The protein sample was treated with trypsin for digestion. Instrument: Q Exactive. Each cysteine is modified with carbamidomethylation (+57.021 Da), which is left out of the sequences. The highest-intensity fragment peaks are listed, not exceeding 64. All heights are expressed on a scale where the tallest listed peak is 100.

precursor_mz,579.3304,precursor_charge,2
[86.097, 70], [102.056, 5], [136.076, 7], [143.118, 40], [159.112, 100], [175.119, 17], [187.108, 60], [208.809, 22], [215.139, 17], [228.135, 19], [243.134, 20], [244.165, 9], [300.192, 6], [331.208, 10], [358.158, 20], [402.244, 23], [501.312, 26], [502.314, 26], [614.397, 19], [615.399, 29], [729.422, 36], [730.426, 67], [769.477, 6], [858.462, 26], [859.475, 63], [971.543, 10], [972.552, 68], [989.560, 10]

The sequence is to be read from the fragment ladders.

Precursor at m/z 579.3304 and 2+, hence neutral mass 1156.646 Da.

For the y series, read from the C-terminus and start from water plus a proton (19.018):
y1 175.119: +156.101 = R
y? 331.208: +156.089 = a mass that would fit R, or G + V
y? 402.244: +71.036 = A
y? 501.312: +99.068 = V
y? 614.397: +113.085 = L/I
y? 729.422: +115.025 = D
y? 858.462: +129.040 = E
y? 971.543: +113.081 = L/I
Gap from the last y ion to MH+: 186.11 = a mass that would fit S + V

With a proton (1.007) as the starting point, the b ladder from the N-terminus reads:
b2 187.108: +186.101 = a mass that would fit S + V
b3 300.192: +113.084 = L/I

Sequence with mass gaps: <186.101>LEDLVA<156.089>R. Mass does not tell L from I, so L stands for either.

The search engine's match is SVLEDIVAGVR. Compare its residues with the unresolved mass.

186.101 Da is SV, whose residues add up to 186.100.
156.089 Da is GV, whose residues add up to 156.090.
Whole peptide: calculated 1156.645 Da, measured 1156.646.

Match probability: 0.99
Peak annotations: 86.097 Imm-L/I; 102.056 Imm-E; 159.112 a2; 175.119 y1; 187.108 b2; 215.139 internal LE-CO; 228.135 internal VAG; 243.134 internal LE; 300.192 b3; 331.208 y3; 358.158 internal LED; 402.244 y4; 501.312 y5; 614.397 y6; 729.422 y7; 858.462 y8; 971.543 y9